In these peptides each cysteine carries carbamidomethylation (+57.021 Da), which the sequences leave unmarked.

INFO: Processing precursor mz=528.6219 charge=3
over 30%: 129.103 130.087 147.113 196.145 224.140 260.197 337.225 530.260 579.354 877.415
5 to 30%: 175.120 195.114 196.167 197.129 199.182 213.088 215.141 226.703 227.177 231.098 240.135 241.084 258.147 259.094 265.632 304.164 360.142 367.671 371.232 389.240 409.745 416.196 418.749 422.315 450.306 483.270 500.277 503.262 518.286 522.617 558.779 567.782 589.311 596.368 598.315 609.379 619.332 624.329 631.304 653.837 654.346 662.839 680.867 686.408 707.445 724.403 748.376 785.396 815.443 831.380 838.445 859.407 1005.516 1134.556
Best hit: none found

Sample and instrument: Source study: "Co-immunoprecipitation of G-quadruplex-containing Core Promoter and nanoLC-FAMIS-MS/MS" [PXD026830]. The sample was sourced from Homo sapiens. Conditions of this sample: strain: HEK293T; material: nuclear extract; extract: pull-down with biotinylated G4-containing core promoter DNA; treatment: vehicle (DMSO). The sample was digested using trypsin. Mass spectrometer: Orbitrap Exploris 480. Fragmentation method: HCD.